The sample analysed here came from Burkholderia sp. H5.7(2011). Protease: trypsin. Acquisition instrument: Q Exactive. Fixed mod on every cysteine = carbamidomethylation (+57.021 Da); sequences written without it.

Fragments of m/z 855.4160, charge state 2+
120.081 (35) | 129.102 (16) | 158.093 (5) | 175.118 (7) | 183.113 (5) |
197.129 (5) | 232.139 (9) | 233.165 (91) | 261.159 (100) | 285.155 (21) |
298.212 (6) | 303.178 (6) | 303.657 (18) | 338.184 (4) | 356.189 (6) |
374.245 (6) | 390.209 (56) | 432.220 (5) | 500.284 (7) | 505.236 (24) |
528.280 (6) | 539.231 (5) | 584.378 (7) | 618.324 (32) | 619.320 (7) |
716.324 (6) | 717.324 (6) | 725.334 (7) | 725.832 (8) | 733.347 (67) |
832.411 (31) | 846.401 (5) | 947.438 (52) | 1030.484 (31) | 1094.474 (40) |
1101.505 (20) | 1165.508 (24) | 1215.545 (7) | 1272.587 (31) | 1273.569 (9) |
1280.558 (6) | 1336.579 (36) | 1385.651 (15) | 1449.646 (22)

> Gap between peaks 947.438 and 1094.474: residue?
The gap amounts to 147.036; the matching residue is methionine (M) with oxidation at residue mass 147.035.

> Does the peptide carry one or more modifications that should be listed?
Yes, this peptide carries oxidation on M7.

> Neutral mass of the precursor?
First m/z − 1.00728, then × 2: 1708.817 Da.

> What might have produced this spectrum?
IFLGNAM(ox)DVDLDSAGR - 0.99

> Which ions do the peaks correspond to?
y1 +R: 175.118
y2 +G: 232.139
y3 +A: 303.178
y4 +S: 390.209
y5 +D: 505.236
y6 +L: 618.324
y7 +D: 733.347
y8 +V: 832.411
y9 +D: 947.438
y10 +M(ox): 1094.474
y11 +A: 1165.508
y13 +GN: 1336.579
y14 +L: 1449.646
y14 2+: 725.334
b2 +IF: 261.159
b3 +L: 374.245
y1-NH3: 158.093
y7-NH3: 716.324
y10-CH4SO: 1030.484
y10-NH3 2+: 539.231
y13-CH4SO: 1272.587
b5-NH3: 528.280
a2: 233.165
precursor-H2O 2+: 846.401
int. LGN: 285.155
int. LGNA: 356.189
int. FLGN: 432.220
imm F: 120.081
y14 2+ isotope: 725.832

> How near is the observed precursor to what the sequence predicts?
The computed m/z is 855.4118; the error is therefore +4.9 ppm.